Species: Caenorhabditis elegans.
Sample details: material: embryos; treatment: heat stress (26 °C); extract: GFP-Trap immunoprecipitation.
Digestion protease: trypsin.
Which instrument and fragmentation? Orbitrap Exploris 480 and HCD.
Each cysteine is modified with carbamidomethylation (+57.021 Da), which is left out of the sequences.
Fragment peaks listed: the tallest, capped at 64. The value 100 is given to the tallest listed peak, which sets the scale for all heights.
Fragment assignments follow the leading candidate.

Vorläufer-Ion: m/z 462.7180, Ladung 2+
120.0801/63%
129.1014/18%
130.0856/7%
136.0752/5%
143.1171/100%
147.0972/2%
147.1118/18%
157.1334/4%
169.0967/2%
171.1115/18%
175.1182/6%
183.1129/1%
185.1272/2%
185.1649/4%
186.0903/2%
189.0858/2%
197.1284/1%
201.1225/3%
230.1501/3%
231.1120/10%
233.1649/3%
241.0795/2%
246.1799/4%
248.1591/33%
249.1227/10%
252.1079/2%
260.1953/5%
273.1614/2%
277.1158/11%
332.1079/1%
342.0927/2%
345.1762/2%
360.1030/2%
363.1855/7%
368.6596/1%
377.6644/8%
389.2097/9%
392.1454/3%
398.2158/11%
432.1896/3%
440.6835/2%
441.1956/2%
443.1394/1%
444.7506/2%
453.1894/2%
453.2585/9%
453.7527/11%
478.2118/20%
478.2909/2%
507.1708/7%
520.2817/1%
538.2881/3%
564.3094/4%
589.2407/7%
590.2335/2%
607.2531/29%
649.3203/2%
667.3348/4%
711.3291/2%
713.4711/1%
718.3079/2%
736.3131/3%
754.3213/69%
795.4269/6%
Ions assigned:
* 147.1118 = y1
* 248.1591 = y2
* 363.1855 = y3
* 478.2118 = y4
* 607.2531 = y5
* 754.3213 = y6
* 377.6644 = y6^2
* 171.1115 = b2
* 129.1014 = y1-H2O
* 130.0856 = y1-NH3
* 230.1501 = y2-H2O
* 345.1762 = y3-H2O
* 589.2407 = y5-H2O
* 736.3131 = y6-H2O
* 368.6596 = y6-H2O^2
* 143.1171 = a2
* 249.1227 = int(FE-CO)
* 277.1158 = int(FE)
* 332.1079 = int(DDT)
* 342.0927 = int(EDD-H2O)
* 360.1030 = int(EDD)
* 392.1454 = int(FED)
* 507.1708 = int(FEDD)
* 120.0801 = Imm-F
Potential peptides:
1. GLFEDDTK [near certain, 99%]
Error: -2.4 ppm
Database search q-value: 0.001
Species: Caenorhabditis elegans